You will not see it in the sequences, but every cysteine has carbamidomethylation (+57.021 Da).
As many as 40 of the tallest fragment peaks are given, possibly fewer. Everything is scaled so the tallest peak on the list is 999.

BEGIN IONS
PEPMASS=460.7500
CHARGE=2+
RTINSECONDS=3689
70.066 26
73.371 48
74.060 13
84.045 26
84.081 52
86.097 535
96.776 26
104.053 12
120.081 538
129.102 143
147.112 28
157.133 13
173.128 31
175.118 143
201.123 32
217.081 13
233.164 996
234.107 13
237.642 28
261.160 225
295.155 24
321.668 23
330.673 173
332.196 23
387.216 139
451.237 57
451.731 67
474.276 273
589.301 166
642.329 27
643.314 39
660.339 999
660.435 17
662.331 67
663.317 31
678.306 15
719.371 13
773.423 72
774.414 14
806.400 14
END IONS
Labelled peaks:
m/z 84.081: immonium K-NH3
m/z 86.097: immonium L/I
m/z 120.081: immonium F
m/z 175.118: y1
m/z 233.164: a2
m/z 237.642: y4++
m/z 261.160: b2
m/z 295.155: y5++
m/z 321.668: y6-H2O++
m/z 330.673: y6++
m/z 332.196: b3
m/z 387.216: y7++
m/z 474.276: y4
m/z 589.301: y5
m/z 642.329: y6-H2O
m/z 643.314: y6-NH3
m/z 660.339: y6
m/z 773.423: y7
Top hit: FIADGNKR (98%)
Modified residues: none
Molecular formula: C40H65N13O12
Monoisotopic mass: 919.4876 Da
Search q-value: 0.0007
Residues whose order the peaks leave open: G5-K7

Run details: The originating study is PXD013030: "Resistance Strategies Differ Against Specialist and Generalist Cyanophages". Sample conditions: organism: Synechococcus; treatment: cyanophage infection. Digest: trypsin. Fragmentation by HCD; spectra measured on Q Exactive.